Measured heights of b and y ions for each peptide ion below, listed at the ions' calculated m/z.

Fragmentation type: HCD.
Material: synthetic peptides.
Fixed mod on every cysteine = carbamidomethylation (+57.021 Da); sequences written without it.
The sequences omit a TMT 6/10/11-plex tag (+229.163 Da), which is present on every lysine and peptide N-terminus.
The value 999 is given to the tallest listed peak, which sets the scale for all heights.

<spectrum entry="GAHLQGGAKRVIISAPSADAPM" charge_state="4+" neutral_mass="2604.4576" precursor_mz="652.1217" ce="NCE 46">
<Mz>150.058 247.111 248.147 287.192 304.690 318.148 358.229 368.719 397.230 478.961 495.288 511.984 549.679 587.373 608.372 616.384 639.888 640.063 672.414 701.425 717.938 736.430 763.446 767.473 793.452 824.015 880.557 924.073 959.591</Mz>
<I>40 999 50 50 10 20 130 30 20 40 210 30 50 60 70 120 20 100 10 30 20 40 50 20 20 30 20 40 10</I>
<assignment>"y(1)" "y(2)" "b(3)++" "b(1)" "b(4)++" "y(3)" "b(2)" "b(5)++" "b(6)++" "b(10)+++" "b(3)" "b(11)+++" "b(12)+++" "b(13)+++" "b(4)" "b(14)+++" "b(9)++" "b(15)+++" "b(16)+++" "b(17)+++" "b(10)++" "b(5)" "b(19)+++" "b(11)++" "b(6)" "b(12)++" "b(13)++" "b(14)++" "b(15)++"</assignment>
</spectrum>

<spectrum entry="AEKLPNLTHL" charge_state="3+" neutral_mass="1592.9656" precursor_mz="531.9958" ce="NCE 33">
<Mz>269.161 370.208 394.258 450.800 556.347 612.889 663.413 731.943</Mz>
<I>457 68 34 237 491 525 999 17</I>
<assignment>"y(2)" "y(3)" "b(3)++" "b(4)++" "b(6)++" "b(7)++" "b(8)++" "b(9)++"</assignment>
</spectrum>

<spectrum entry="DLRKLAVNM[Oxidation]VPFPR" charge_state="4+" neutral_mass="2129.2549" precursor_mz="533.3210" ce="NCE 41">
<Mz>175.119 258.650 272.172 307.695 345.197 362.246 385.925 418.948 419.240 456.962 486.324 505.974 506.301 516.293 538.997 542.866 578.384 596.029 615.361 627.919 684.940 758.458 758.947</Mz>
<I>140 100 180 20 480 20 40 40 80 529 20 180 160 999 40 20 50 30 60 50 280 40 30</I>
<assignment>"y(1)" "y(4)++" "y(2)" "b(3)++" "b(1)" "b(5)+++" "b(6)+++" "b(7)+++" "y(3)" "b(8)+++" "b(4)++" "b(9)+++" "y(11)+++" "y(4)" "b(10)+++" "b(5)++" "b(6)++" "y(13)+++" "y(5)" "b(7)++" "b(8)++" "b(9)++" "y(11)++"</assignment>
</spectrum>

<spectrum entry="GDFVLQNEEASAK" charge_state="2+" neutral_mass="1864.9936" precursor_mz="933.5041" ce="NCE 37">
<Mz>287.192 376.276 402.219 447.313 534.345 549.287 605.382 648.355 734.425 761.440 863.467 889.498 977.510 1003.541 1105.569 1132.584 1218.653 1261.626 1317.721 1332.663 1419.695 1464.790 1490.732 1579.817</Mz>
<I>100 829 999 340 350 789 360 859 230 450 150 290 240 130 200 120 220 130 50 80 50 60 50 10</I>
<assignment>"b(1)" "y(1)" "b(2)" "y(2)" "y(3)" "b(3)" "y(4)" "b(4)" "y(5)" "b(5)" "y(6)" "b(6)" "y(7)" "b(7)" "y(8)" "b(8)" "y(9)" "b(9)" "y(10)" "b(10)" "b(11)" "y(11)" "b(12)" "y(12)"</assignment>
</spectrum>

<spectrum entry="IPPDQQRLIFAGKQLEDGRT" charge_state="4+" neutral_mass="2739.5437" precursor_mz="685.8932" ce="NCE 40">
<Mz>120.066 276.167 333.188 343.254 440.307 448.215 532.806 577.258 589.348 616.843 641.724 645.890 652.387 654.376 684.410 690.342 697.062 719.424 725.896 765.119 767.755 780.445 782.438 783.454 800.106 803.462 818.400 822.469 838.980 908.504 1199.656</Mz>
<I>40 20 799 999 40 100 50 30 20 60 60 20 330 30 90 30 140 30 120 30 30 80 70 50 230 120 40 20 70 50 30</I>
<assignment>"y(1)" "y(2)" "y(3)" "b(1)" "b(2)" "y(4)" "b(7)++" "y(5)" "b(8)++" "y(9)++" "b(13)+++" "b(9)++" "b(4)" "y(15)+++" "b(14)+++" "y(6)" "y(16)+++" "b(10)++" "y(11)++" "b(16)+++" "y(18)+++" "b(5)" "y(12)++" "b(12)++" "y(19)+++" "b(17)+++" "y(7)" "b(18)+++" "y(13)++" "b(6)" "y(19)++"</assignment>
</spectrum>

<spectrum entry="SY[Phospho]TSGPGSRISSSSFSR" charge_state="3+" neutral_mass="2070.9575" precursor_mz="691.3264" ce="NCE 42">
<Mz>175.119 262.151 317.202 409.219 496.251 513.770 557.286 560.232 583.283 585.797 601.774 634.323 658.316 661.280 662.834 670.315 701.832 706.350 748.312 756.874 757.348 805.333 832.380 870.432 878.389 949.430 959.407 1046.439</Mz>
<I>999 180 250 100 180 80 90 200 190 40 230 360 60 230 310 360 40 160 170 120 949 659 60 559 80 180 210 40</I>
<assignment>"y(1)" "y(2)" "b(1)" "y(3)" "y(4)" "y(9)++" "y(10)++" "b(2)" "y(5)" "y(11)++" "b(9)++" "y(12)++" "b(10)++" "b(3)" "y(13)++" "y(6)" "b(11)++" "y(14)++" "b(4)" "y(15)++" "y(7)" "b(5)" "b(14)++" "y(8)" "y(16)++" "b(16)++" "b(7)" "b(8)"</assignment>
</spectrum>

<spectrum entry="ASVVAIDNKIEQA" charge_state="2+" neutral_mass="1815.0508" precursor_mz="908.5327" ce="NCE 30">
<Mz>301.207 388.239 487.308 586.376 657.413 678.916 735.458 770.497 799.980 817.498 864.009 885.524 931.541 999.567 1046.568 1159.652 1230.689 1329.758 1428.826 1515.858</Mz>
<I>340 280 569 649 460 559 739 270 999 80 799 619 659 30 320 210 410 300 70 170</I>
<assignment>"b(1)" "b(2)" "b(3)" "b(4)" "b(5)" "b(9)++" "b(10)++" "b(6)" "b(11)++" "y(5)" "b(12)++" "b(7)" "y(6)" "b(8)" "y(7)" "y(8)" "y(9)" "y(10)" "y(11)" "y(12)"</assignment>
</spectrum>

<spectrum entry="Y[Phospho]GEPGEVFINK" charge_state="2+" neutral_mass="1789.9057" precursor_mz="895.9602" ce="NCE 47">
<Mz>376.276 473.200 490.319 530.221 603.403 659.264 750.471 756.317 813.338 849.540 942.381 1041.449 1132.656 1188.518</Mz>
<I>569 789 549 470 210 999 160 60 190 60 400 110 40 30</I>
<assignment>"y(1)" "b(1)" "y(2)" "b(2)" "y(3)" "b(3)" "y(4)" "b(4)" "b(5)" "y(5)" "b(6)" "b(7)" "y(8)" "b(8)"</assignment>
</spectrum>

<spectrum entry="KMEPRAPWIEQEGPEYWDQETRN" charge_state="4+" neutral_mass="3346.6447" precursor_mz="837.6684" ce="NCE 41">
<Mz>133.061 289.162 294.218 359.738 367.560 390.210 423.590 424.259 485.616 519.252 523.311 550.836 566.325 586.355 587.428 609.011 634.881 647.311 652.026 671.033 718.469 727.921 762.338 784.463 847.511 848.984 913.013 948.417 977.535 1006.045 1111.480 1119.093 1240.523 1337.576 1394.597</Mz>
<I>80 120 70 60 60 659 80 440 290 220 180 230 559 100 250 340 90 999 130 180 110 529 679 290 460 639 270 470 230 310 260 80 80 70 40</I>
<assignment>"y(1)" "y(2)" "b(1)++" "b(2)++" "b(5)+++" "y(3)" "b(7)+++" "b(3)++" "b(8)+++" "y(4)" "b(9)+++" "b(5)++" "b(10)+++" "b(6)++" "b(1)" "b(11)+++" "b(7)++" "y(5)" "b(12)+++" "b(13)+++" "b(2)" "b(8)++" "y(6)" "b(9)++" "b(3)" "b(10)++" "b(11)++" "y(7)" "b(12)++" "b(13)++" "y(8)" "b(15)++" "y(9)" "y(10)" "y(11)"</assignment>
</spectrum>